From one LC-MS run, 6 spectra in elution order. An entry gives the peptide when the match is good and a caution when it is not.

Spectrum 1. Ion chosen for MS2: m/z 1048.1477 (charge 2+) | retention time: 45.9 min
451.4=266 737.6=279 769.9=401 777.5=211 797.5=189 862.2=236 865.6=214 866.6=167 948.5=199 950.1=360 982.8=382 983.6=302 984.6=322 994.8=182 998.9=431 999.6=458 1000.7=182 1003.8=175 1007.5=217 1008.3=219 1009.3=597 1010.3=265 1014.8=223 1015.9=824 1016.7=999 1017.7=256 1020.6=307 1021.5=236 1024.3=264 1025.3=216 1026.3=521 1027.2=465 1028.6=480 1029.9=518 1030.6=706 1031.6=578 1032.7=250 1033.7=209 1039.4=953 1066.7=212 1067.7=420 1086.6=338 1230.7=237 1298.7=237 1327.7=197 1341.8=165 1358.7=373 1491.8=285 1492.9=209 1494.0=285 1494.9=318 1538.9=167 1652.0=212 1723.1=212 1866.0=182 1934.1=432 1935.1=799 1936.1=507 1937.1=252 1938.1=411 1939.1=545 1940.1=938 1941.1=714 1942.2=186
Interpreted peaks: no ion series assigned
Proposed peptide: no reliable match
Observed mass: 2094.281 Da

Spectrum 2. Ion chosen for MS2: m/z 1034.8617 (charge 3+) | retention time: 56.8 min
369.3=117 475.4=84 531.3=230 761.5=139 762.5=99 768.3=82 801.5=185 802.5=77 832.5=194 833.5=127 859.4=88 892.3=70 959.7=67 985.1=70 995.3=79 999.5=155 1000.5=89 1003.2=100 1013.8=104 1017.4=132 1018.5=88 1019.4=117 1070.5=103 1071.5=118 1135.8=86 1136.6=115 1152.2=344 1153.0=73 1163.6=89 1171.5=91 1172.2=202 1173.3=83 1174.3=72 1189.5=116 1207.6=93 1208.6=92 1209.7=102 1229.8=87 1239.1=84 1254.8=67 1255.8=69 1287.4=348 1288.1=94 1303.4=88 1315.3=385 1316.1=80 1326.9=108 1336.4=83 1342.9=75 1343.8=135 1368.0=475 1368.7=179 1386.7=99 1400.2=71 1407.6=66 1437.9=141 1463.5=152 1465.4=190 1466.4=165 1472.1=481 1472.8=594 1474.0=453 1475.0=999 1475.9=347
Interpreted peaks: 369.3: y3 +PPR | 999.5: y9 | 1070.5: y10 +A | 1207.6: y11 +H | 768.3: y14^2+ +EAQ | 1135.8: y21^2+ | 1171.5: y22^2+ +A | 1342.9: y25^2+ +VED | 761.5: b4 | 832.5: b5 +A | 1254.8: b9 | 1189.5: y11-H2O | 833.5: b5 isotope | 1000.5: y9 isotope
Proposed peptide: [+304.2071]-IVEDAPPIDLQAEAQHASGEVEEPPR via the M+1 peak, 50%; alternatively [+304.2071]-IVEDAPPIDLQAEAQ[+0.9840]HASGEVEEPPR, 25%; alternatively [+304.2071]-IVEDAPPIDLQ[+0.9840]AEAQHASGEVEEPPR, 5%
Observed mass: 3101.563 Da (M+1 peak)

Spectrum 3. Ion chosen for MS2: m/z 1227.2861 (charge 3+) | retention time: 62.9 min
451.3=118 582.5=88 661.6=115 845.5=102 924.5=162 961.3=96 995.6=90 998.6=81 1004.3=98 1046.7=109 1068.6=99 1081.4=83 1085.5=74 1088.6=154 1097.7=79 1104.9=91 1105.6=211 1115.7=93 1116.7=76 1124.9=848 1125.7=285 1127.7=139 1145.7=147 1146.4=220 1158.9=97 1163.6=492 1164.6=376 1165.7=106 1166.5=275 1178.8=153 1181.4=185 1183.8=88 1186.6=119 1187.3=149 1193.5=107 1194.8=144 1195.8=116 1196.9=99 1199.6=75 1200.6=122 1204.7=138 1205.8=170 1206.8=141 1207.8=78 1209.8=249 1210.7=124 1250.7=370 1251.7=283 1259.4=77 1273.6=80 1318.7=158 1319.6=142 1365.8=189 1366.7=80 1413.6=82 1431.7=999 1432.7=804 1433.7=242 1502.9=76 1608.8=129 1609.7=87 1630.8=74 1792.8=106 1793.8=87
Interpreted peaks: 451.3: y1 +K[+304.2071] | 924.5: y6 | 995.6: y7 +A | 1163.6: y9 +PA | 582.5: y9^2+ | 1250.7: y10 +S | 961.3: y16^2+ | 1124.9: y19^2+ +PTE | 1181.4: y20^2+ +L | 1273.6: y22^2+ +AN | 1204.7: b9 | 1318.7: b10 +N | 1431.7: b11 +L | 1158.9: b19^2+ | 1186.6: b9-H2O | 1105.6: a8 | 1164.6: y9 isotope | 1251.7: y10 isotope | 1319.6: b10 isotope | 1432.7: b11 isotope
Proposed peptide: [+304.2071]-VEGSPTEEANLPTELQDNSLSPAASEAGEK[+304.2071] via the M+1 peak, 40%; alternatively [+304.2071]-VEGSPTEEAN[+0.9840]LPTELQDNSLSPAASEAGEK[+304.2071], 15%; alternatively [+304.2071]-VEGSPTEEANLPTELQDN[+0.9840]SLSPAASEAGEK[+304.2071], 15%; alternatively [+304.2071]-VEGSPTEEANLPTELQ[+0.9840]DNSLSPAASEAGEK[+304.2071], 10%
Observed mass: 3678.836 Da (M+1 peak)

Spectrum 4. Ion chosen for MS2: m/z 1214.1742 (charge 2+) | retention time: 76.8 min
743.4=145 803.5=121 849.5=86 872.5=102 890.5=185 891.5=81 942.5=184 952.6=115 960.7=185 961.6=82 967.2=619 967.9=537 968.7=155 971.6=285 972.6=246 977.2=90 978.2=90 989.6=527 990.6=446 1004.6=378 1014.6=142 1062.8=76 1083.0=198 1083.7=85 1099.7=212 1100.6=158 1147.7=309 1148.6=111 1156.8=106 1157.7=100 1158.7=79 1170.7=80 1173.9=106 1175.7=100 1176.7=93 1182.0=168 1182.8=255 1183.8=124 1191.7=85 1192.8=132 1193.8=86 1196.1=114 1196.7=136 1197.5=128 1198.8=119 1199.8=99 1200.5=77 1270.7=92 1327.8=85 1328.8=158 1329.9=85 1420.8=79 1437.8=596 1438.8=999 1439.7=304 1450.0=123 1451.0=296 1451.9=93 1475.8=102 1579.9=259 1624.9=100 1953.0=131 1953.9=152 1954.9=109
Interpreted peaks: no ion series assigned
Proposed peptide: unidentified
Observed mass: 2426.334 Da

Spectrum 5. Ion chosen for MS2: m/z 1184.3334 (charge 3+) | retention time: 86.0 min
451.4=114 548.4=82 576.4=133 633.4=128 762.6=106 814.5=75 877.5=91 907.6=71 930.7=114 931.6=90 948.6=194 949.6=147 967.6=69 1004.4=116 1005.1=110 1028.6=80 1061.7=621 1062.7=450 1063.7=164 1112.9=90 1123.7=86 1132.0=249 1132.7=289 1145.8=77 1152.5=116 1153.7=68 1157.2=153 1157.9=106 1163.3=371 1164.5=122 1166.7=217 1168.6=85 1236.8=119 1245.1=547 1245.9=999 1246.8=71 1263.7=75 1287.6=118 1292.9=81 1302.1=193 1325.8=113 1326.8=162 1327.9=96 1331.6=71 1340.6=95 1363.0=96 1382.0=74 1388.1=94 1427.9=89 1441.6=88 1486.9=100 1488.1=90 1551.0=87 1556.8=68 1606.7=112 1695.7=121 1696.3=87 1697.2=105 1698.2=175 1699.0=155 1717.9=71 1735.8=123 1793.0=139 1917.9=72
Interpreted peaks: 451.4: y1 +K[+304.2071] | 1326.8: y9 | 1427.9: y10 +T | 1556.8: y11 +E | 1132.0: y18^2+ | 1245.1: y20^2+ +PE | 1302.1: y21^2+ +I | 1388.1: y23^2+ +TA | 576.4: b3 +[+304.2071]-AAE | 877.5: b6 +SLT | 948.6: b7 +A | 1061.7: b8 +I | 1287.6: b10 +PE | 1112.9: b19^2+ | 1292.9: y21-H2O^2+ | 548.4: a3 | 949.6: b7 isotope | 1062.7: b8 isotope | 1327.9: y9 isotope
Proposed peptide: [+304.2071]-AAESLTAIPEPASPQLLETPIHASQIQ[+0.9840]K[+304.2071] via the M+1 peak, 30%; alternatively [+304.2071]-AAESLTAIPEPASPQLLETPIHASQ[+0.9840]IQK[+304.2071] via the M+1 peak, 30%; alternatively [+304.2071]-AAESLTAIPEPASPQLLETPIHASQIQK[+304.2071] via the M+2 peak, 15%; alternatively [+304.2071]-AAESLTAIPEPASPQ[+0.9840]LLETPIHASQIQK[+304.2071] via the M+1 peak, 10%
The extra dalton could be deamidation or an isotope peak.
Observed mass: 3549.978 Da (M+1 peak)

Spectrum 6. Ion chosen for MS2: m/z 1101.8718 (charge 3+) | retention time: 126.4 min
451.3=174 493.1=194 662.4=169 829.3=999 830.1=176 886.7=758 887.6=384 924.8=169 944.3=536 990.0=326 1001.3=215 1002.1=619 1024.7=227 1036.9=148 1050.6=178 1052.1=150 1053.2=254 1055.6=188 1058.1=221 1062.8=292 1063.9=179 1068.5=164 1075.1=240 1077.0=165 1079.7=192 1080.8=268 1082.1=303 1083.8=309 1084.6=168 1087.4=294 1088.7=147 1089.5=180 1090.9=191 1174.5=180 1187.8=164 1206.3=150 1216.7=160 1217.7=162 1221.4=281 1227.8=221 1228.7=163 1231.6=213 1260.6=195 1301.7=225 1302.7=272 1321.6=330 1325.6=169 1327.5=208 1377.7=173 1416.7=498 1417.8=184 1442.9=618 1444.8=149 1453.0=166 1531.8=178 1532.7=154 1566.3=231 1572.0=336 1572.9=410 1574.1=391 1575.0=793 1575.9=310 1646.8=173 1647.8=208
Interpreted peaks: no ion series assigned
Proposed peptide: no confident match
Observed mass: 3302.594 Da

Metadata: The biological source of the sample is Homo sapiens. Trypsin digestion with RapiGest, TMTpro 16plex labelling, C18 SPE, Accucore150 column 180 min gradient, Orbitrap Fusion Lumos, MS3 TMT with real-time search. The sample: strain: HEK293T; material: cultured cells; extract: AHA-labelled newly synthesized proteins, streptavidin enrichment. Digested with trypsin. Note that the data were acquired on Orbitrap Fusion Lumos with CID fragmentation. Expect fragment mass errors of up to 0.5 m/z.